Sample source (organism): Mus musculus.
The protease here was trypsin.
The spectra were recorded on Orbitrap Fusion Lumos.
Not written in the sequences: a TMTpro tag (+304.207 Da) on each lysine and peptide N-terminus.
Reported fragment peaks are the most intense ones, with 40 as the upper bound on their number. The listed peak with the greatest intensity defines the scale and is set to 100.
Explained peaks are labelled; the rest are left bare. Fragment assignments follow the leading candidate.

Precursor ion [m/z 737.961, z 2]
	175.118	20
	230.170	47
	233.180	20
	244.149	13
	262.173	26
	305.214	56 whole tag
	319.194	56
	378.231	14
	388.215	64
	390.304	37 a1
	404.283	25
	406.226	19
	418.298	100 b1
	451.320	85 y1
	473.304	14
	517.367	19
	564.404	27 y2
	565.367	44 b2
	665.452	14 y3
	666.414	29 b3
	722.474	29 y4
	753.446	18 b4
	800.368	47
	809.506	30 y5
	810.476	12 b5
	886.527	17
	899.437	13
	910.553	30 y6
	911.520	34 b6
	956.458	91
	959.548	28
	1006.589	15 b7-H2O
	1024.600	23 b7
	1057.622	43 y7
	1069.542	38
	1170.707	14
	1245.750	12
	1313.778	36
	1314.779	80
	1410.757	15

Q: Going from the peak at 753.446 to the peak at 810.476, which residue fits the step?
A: The interval measures 57.030 and matches glycine (G), residue mass 57.021.

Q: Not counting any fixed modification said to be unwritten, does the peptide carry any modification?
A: No, none to report.

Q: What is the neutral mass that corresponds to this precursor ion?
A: It comes to 1473.907 Da, via (m/z − 1.00728) × 2.

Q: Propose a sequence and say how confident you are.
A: LFTSGTIK
P(correct): 0.99
Could also be: none close